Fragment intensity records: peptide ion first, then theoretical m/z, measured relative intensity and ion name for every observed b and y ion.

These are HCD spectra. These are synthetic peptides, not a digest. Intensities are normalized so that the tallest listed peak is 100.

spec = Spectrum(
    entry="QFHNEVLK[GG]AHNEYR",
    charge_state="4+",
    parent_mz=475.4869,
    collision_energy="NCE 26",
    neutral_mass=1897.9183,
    mz_values=np.array([175.1190, 328.6430, 338.1823, 344.5054, 359.6670, 378.1772, 382.2001, 395.1855, 413.1932, 415.2229, 467.2249, 496.2514, 516.2545, 521.2551, 541.9377, 572.7965, 581.2678, 590.9605, 622.3307, 656.2787, 686.8521, 718.3267, 743.8735, 755.3471, 789.3638, 868.4312]),
    intensity_values=np.array([2, 5, 9, 1, 4, 1, 8, 12, 3, 2, 12, 2, 41, 1, 8, 100, 9, 12, 23, 7, 6, 8, 5, 2, 12, 1]),
    ion=["y1", "b5++", "y2", "y7+++", "y5++", "b6++", "y8+++", "y6++", "b3", "y9+++", "y3", "y11+++", "y7++", "b12+++", "y12+++", "y8++", "y4", "y13+++", "y9++", "b5", "y10++", "y5", "y11++", "b6", "y6", "b7"]
)

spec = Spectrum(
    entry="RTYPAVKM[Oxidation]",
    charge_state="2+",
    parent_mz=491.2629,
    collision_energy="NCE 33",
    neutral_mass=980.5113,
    mz_values=np.array([166.0532, 258.1561, 259.6397, 294.1482, 393.2166, 408.7400, 421.2194, 464.2537, 518.2722, 561.3065, 589.3093, 688.3777, 816.4727]),
    intensity_values=np.array([41, 2, 4, 35, 8, 1, 15, 1, 2, 21, 60, 100, 44]),
    ion=["y1", "b2", "b4++", "y2", "y3", "b7++", "b3", "y4", "b4", "y5", "b5", "b6", "b7"]
)

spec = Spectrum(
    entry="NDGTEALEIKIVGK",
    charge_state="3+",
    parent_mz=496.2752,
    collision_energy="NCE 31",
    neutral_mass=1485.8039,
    mz_values=np.array([147.1128, 204.1343, 230.0771, 272.6945, 287.0986, 303.2027, 329.2365, 388.1463, 393.7578, 416.2867, 450.2999, 485.8184, 544.3817, 550.3397, 600.8635, 629.3743, 657.4658, 686.8878, 786.5084, 899.5924, 970.6295, 1099.6721]),
    intensity_values=np.array([23, 52, 58, 7, 3, 28, 25, 2, 9, 32, 26, 100, 36, 54, 25, 69, 41, 25, 57, 34, 23, 7]),
    ion=["y1", "y2", "b2", "y5++", "b3", "y3", "y6++", "b4", "y7++", "y4", "y8++", "y9++", "y5", "y10++", "y11++", "y12++", "y6", "y13++", "y7", "y8", "y9", "y10"]
)

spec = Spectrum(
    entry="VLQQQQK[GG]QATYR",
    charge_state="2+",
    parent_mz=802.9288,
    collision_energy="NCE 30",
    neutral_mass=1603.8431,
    mz_values=np.array([175.1190, 213.1598, 338.1823, 341.2183, 439.2299, 469.2769, 504.7647, 510.2671, 568.7940, 597.3355, 632.8233, 638.3256, 696.8525, 725.3940, 753.3946, 880.4636, 967.5320, 1008.5221, 1095.5906, 1136.5807, 1166.6277, 1264.6393, 1392.6979]),
    intensity_values=np.array([31, 34, 36, 43, 59, 21, 3, 73, 5, 19, 20, 88, 48, 13, 43, 78, 10, 100, 6, 96, 9, 81, 27]),
    ion=["y1", "b2", "y2", "b3", "y3", "b4", "y7++", "y4", "y8++", "b5", "y9++", "y5", "y10++", "b6", "y11++", "y6", "b7", "y7", "b8", "y8", "b9", "y9", "y10"]
)

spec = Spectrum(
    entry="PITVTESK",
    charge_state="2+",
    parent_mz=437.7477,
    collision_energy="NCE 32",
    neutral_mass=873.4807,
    mz_values=np.array([147.1128, 211.1441, 234.1448, 312.1918, 363.1874, 464.2351, 563.3035, 664.3512, 777.4352]),
    intensity_values=np.array([15, 31, 50, 9, 10, 40, 17, 100, 31]),
    ion=["y1", "b2", "y2", "b3", "y3", "y4", "y5", "y6", "y7"]
)

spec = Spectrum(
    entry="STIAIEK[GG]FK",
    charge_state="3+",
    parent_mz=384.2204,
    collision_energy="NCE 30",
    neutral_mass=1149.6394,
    mz_values=np.array([147.1128, 189.0870, 294.1812, 302.1711, 373.2082, 389.7265, 536.3191, 665.3617, 778.4457, 849.4828]),
    intensity_values=np.array([28, 59, 63, 31, 36, 8, 81, 100, 58, 68]),
    ion=["y1", "b2", "y2", "b3", "b4", "y5++", "y3", "y4", "y5", "y6"]
)

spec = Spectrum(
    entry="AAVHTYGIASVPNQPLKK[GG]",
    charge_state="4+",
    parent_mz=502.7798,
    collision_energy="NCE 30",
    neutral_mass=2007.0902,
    mz_values=np.array([131.0815, 143.0815, 261.1557, 300.1974, 313.5188, 350.6743, 379.2088, 389.2507, 407.2163, 442.7349, 469.7745, 480.2565, 486.2509, 502.3347, 519.3087, 599.3875, 643.3198, 700.3413, 727.4461, 813.4254, 841.4890, 884.4625, 938.5418, 971.4945]),
    intensity_values=np.array([2, 2, 12, 4, 3, 2, 5, 11, 3, 2, 100, 7, 2, 6, 6, 54, 7, 53, 6, 33, 10, 11, 21, 10]),
    ion=["y1++", "b2", "y1", "y4++", "y7+++", "b7++", "b4", "y2", "b8++", "b9++", "y7++", "b5", "b10++", "y3", "y8++", "y4", "b6", "b7", "y5", "b8", "y6", "b9", "y7", "b10"]
)

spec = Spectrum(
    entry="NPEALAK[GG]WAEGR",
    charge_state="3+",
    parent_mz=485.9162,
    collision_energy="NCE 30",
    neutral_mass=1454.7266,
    mz_values=np.array([175.1190, 212.1030, 232.1404, 309.6534, 341.1456, 361.1830, 412.1827, 430.7223, 432.2201, 466.2408, 522.7829, 525.2667, 558.3015, 596.3038, 618.2994, 671.3491, 860.4373, 931.4744]),
    intensity_values=np.array([11, 9, 26, 6, 8, 37, 13, 15, 100, 12, 6, 10, 10, 11, 94, 9, 8, 7]),
    ion=["y1", "b2", "y2", "y5++", "b3", "y3", "b4", "y6++", "y4", "y7++", "y8++", "b5", "y9++", "b6", "y5", "y11++", "y6", "y7"]
)

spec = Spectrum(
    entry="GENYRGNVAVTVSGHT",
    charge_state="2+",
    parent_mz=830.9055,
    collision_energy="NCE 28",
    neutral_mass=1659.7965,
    mz_values=np.array([257.1244, 314.1459, 401.1779, 500.2463, 581.2860, 601.2940, 700.3624, 771.3764, 890.4115, 961.4486, 1060.5171, 1161.5647, 1260.6332, 1347.6652, 1404.6866]),
    intensity_values=np.array([71, 33, 90, 37, 20, 67, 14, 90, 22, 33, 65, 31, 71, 33, 100]),
    ion=["y2", "y3", "y4", "y5", "b11++", "y6", "y7", "b15++", "b8", "b9", "b10", "b11", "b12", "b13", "b14"]
)

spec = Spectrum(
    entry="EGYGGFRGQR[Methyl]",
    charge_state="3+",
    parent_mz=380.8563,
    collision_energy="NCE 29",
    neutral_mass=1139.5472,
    mz_values=np.array([189.1346, 265.6615, 339.1957, 367.7065, 374.2146, 396.2172, 477.7488, 506.2596]),
    intensity_values=np.array([5, 1, 4, 18, 5, 100, 17, 12]),
    ion=["y1", "y4++", "y5++", "y6++", "y3", "y7++", "y8++", "y9++"]
)

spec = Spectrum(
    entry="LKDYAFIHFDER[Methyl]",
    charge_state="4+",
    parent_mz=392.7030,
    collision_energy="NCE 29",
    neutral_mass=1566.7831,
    mz_values=np.array([189.1346, 242.1863, 318.1772, 326.4995, 357.2133, 359.1694, 379.2027, 415.7114, 433.2041, 485.5736, 489.2456, 520.2766, 524.7642, 580.2725, 591.3137, 606.2958, 663.8093, 717.3315, 738.3821, 830.4155, 977.4839]),
    intensity_values=np.array([11, 4, 66, 2, 8, 100, 12, 20, 18, 3, 18, 6, 8, 55, 2, 3, 5, 39, 2, 5, 1]),
    ion=["y1", "b2", "y2", "y7+++", "b3", "y5++", "b9+++", "y6++", "y3", "y11+++", "y7++", "b4", "y8++", "y4", "b5", "y9++", "y10++", "y5", "b6", "y6", "y7"]
)

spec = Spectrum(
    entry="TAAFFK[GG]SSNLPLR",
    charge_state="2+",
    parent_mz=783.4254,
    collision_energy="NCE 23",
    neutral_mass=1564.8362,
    mz_values=np.array([173.0921, 175.1190, 244.1292, 385.2558, 391.1976, 498.3398, 514.7960, 538.2660, 588.3302, 612.3828, 661.8644, 697.3830, 699.4148, 732.9016, 780.4039, 786.4468, 867.4359, 1028.5847, 1068.5109, 1175.6531, 1181.5950, 1322.7216, 1391.7318, 1393.7587]),
    intensity_values=np.array([12, 12, 29, 100, 20, 19, 9, 15, 26, 11, 72, 83, 28, 7, 45, 90, 13, 68, 12, 50, 59, 15, 12, 5]),
    ion=["b2", "y1", "b3", "y3", "b4", "y4", "y8++", "b5", "y9++", "y5", "y10++", "y11++", "y6", "y12++", "b6", "y7", "b7", "y8", "b9", "y9", "b10", "y10", "b12", "y11"]
)

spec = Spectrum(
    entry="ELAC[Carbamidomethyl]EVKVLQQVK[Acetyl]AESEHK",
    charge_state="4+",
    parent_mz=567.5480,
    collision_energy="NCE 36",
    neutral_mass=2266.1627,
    mz_values=np.array([147.1128, 243.1339, 284.1717, 350.6667, 435.7194, 485.2536, 500.2463, 629.2889, 669.8542, 700.3260, 702.3127, 719.3884, 783.4359, 832.9702, 870.4316, 897.4915, 929.4761, 969.5000, 1097.5586]),
    intensity_values=np.array([24, 12, 41, 3, 22, 10, 32, 32, 8, 100, 4, 3, 11, 4, 99, 4, 4, 29, 11]),
    ion=["y1", "b2", "y2", "y6++", "y7++", "y8++", "y4", "y5", "y11++", "y6", "b6", "y12++", "y13++", "y14++", "y7", "y15++", "b8", "y8", "y9"]
)

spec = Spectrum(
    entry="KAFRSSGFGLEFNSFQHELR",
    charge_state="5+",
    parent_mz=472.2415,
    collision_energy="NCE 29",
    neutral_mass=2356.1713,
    mz_values=np.array([175.1190, 277.6559, 288.2030, 341.6852, 367.7008, 393.1965, 415.2194, 417.2456, 441.2350, 458.7354, 469.7458, 515.7569, 526.2878, 554.3045, 589.2911, 590.8091, 653.8124, 664.3433, 677.3729, 682.3631, 734.3944, 829.4315, 916.4636, 938.4843, 1030.5065, 1051.5684]),
    intensity_values=np.array([13, 6, 24, 2, 5, 1, 13, 16, 12, 39, 100, 44, 50, 46, 35, 30, 11, 6, 2, 28, 2, 15, 14, 22, 6, 2]),
    ion=["y1", "y4++", "y2", "y5++", "b7++", "y9+++", "y6++", "y3", "b8++", "y7++", "b9++", "y8++", "b10++", "y4", "y9++", "b11++", "y10++", "b12++", "b6", "y5", "b7", "y6", "y7", "b9", "y8", "b10"]
)